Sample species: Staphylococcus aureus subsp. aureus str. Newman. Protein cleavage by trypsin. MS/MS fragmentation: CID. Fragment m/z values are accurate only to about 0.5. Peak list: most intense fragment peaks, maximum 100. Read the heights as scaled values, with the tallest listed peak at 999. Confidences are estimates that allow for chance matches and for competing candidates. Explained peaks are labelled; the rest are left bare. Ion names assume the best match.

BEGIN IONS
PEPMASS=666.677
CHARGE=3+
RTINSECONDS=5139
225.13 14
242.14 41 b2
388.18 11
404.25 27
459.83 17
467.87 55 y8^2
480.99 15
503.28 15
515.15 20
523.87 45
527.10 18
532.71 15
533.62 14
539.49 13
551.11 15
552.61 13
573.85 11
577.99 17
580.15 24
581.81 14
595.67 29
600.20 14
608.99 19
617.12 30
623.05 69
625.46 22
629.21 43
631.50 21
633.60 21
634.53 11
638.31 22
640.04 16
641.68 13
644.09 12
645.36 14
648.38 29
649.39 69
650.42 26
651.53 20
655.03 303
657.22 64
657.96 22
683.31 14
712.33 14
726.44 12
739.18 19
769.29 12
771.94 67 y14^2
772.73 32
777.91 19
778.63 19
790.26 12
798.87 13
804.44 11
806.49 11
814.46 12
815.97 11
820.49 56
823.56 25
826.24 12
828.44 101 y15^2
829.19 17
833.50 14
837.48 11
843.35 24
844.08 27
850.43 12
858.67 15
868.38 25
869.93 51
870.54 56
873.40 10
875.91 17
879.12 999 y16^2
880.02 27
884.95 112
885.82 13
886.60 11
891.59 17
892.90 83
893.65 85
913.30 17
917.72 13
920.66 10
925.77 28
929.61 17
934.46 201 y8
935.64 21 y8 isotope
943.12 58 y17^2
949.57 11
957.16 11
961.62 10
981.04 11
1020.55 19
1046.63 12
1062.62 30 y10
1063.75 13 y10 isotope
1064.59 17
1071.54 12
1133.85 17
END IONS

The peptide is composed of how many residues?
A total of 18 residues.

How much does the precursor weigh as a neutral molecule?
Subtract 1.00728 from the m/z and multiply the result by 3: 1997.009 Da.

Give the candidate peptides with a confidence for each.
IQTLTELHGAPGFEEEVK
Est. probability: 0.99

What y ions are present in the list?
y8, y10, y14, y15, y16 and y17.

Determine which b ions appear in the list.
b2.

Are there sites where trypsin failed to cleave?
No, none.